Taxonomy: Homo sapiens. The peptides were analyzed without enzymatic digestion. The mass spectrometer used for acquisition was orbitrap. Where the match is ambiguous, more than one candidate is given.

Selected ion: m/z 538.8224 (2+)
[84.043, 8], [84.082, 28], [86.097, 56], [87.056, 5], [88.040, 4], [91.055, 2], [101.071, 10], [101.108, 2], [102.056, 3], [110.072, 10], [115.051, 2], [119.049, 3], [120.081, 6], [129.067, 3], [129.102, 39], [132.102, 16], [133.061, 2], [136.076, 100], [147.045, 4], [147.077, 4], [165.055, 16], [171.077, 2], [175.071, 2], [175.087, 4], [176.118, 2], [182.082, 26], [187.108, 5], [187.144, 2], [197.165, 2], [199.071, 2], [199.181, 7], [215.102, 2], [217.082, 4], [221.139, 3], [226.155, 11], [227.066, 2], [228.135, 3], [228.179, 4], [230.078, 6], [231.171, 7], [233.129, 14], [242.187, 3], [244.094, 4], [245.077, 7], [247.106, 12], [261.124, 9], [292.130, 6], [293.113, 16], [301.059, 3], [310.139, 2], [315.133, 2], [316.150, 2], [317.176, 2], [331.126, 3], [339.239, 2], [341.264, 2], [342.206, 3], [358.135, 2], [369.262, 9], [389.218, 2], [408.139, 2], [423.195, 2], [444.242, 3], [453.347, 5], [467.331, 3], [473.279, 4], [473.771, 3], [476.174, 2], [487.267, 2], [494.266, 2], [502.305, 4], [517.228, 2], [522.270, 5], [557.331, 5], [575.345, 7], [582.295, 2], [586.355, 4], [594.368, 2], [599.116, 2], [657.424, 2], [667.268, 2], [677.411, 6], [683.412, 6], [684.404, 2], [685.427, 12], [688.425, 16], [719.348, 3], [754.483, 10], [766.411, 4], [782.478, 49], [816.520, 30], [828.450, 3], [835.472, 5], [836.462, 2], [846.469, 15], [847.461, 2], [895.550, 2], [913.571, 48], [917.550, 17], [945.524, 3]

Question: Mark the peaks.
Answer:
132.102  y1 +L
231.171  y2 +V
575.345  y5 +KTD
688.425  y6 +L
816.520  y7 +K
913.571  y8 +P
261.124  b2 +YP
389.218  b3 +K
502.305  b4 +L
846.469  b7 +KTD
473.279  b8^2 +V
557.331  y5-H2O
233.129  a2
187.108  internal DV-CO
199.071  internal TD-H2O
215.102  internal DV
217.082  internal TD
226.155  internal PK
242.187  internal KL
316.150  internal TDV
339.239  internal PKL
444.242  internal KTDV
683.412  internal PKLKTD
84.082  imm. K-NH3
86.097  imm. L/I
88.040  imm. D
101.108  imm. K
136.076  imm. Y

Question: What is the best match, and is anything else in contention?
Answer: YPKLKTDVL (very high)

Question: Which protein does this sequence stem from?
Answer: Translation initiation factor eIF2B subunit gamma (EIF2B3, Q9NR50), residues 94 to 102.